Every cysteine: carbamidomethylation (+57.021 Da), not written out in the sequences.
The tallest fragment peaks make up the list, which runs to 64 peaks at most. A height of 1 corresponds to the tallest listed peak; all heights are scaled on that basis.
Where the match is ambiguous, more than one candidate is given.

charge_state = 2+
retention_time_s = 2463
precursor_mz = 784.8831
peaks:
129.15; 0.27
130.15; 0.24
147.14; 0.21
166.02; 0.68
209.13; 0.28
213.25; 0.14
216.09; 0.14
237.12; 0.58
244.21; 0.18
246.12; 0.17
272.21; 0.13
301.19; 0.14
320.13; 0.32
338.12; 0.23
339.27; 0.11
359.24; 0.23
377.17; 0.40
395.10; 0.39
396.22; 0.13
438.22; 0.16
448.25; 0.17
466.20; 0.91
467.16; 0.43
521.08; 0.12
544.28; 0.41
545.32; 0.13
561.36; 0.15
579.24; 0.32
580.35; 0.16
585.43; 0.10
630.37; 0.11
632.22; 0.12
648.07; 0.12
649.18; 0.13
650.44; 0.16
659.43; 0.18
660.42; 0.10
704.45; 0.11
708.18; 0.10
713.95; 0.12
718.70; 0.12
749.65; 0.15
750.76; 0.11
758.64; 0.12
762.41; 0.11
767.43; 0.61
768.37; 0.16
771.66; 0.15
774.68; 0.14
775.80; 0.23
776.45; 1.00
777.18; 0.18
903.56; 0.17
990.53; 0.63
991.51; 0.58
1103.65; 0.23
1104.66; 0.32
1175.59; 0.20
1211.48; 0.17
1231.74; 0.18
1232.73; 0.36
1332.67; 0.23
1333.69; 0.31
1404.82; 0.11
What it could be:
1) (fo)-HATGAISEDDGQLVK 0.90
PTMs: formylation on the N-terminus
Elemental formula: C65H105N19O26
Error: +2.4 ppm
Bond coverage: 12 of 14
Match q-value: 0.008
From protein: Sulfite reductase [NADPH] hemoprotein beta-component (cysI, A9W4X6)
Organism: Methylorubrum extorquens
Neutral mass: 1567.752 Da
Order not shown by the fragments: E8-D9, G11-Q12
Labelled peaks:
m/z 147.14: y(1)
m/z 246.12: y(2)
m/z 359.24: y(3)
m/z 544.28: y(5)
m/z 659.43: y(6)
m/z 903.56: y(8)
m/z 990.53: y(9)
m/z 1103.65: y(10)
m/z 1231.74: y(12)
m/z 1332.67: y(13)
m/z 166.02: b(1)
m/z 237.12: b(2)
m/z 338.12: b(3)
m/z 395.10: b(4)
m/z 466.20: b(5)
m/z 579.24: b(6)
m/z 129.15: y(1)-H2O
m/z 320.13: b(3)-H2O
m/z 377.17: b(4)-H2O
m/z 448.25: b(5)-H2O
m/z 561.36: b(6)-H2O
m/z 209.13: a(2)
m/z 438.22: a(5)
m/z 775.80: p-H2O²⁺
m/z 396.22: b(4)+i
m/z 545.32: y(5)+i
m/z 580.35: b(6)+i
m/z 660.42: y(6)+i

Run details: The sample was sourced from Methylorubrum extorquens PA1. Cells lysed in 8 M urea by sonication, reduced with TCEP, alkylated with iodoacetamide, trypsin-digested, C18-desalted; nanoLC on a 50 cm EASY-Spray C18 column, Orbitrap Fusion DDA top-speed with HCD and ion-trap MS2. Conditions of this sample: strain: PA1; material: bacterial cells. Peptides were produced with trypsin as the protease. The peptide ions were fragmented by HCD; the mass spectrometer was Orbitrap Fusion. Fragment m/z values are accurate only to about 0.5.